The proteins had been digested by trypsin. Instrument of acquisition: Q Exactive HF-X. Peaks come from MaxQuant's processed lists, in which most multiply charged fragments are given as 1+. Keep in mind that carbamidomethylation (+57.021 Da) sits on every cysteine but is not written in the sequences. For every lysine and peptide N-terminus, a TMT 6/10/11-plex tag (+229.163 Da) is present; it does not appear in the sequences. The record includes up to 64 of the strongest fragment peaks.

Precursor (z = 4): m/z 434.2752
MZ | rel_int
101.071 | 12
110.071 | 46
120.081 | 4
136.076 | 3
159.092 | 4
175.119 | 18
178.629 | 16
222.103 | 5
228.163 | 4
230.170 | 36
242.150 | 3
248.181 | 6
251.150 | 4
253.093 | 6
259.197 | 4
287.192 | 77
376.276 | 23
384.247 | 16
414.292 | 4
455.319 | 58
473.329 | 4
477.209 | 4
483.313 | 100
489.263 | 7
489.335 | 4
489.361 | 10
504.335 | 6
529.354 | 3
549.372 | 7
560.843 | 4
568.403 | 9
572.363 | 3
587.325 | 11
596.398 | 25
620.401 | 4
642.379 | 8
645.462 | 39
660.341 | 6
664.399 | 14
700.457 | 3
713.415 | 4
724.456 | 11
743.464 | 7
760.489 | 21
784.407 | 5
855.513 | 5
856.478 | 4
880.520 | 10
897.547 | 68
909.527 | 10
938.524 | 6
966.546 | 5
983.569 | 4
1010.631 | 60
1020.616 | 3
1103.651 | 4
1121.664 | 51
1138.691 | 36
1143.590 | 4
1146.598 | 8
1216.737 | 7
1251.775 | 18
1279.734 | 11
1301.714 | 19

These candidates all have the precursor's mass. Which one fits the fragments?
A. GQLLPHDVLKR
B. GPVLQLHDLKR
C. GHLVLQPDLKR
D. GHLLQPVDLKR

Candidate B. Compare the matched b and y ions: 4 for A, 12 for B, 5 for C and 5 for D.

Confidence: 99%
Assignments:
  101.071 immonium Q
  110.071 immonium H
  175.119 y1
  230.170 tag ion
  242.150 LQ internal
  251.150 LH internal
  253.093 HD internal
  259.197 a1
  287.192 b1
  384.247 b2
  455.319 a3
  483.313 b3
  560.843 y7-18(2+)
  568.403 a4
  596.398 b4
  645.462 y3
  724.456 b5
  743.464 y4-17
  760.489 y4
  880.520 y5-17
  897.547 y5
  1010.631 y6
  1121.664 y7-17
  1138.691 y7
  1251.775 y8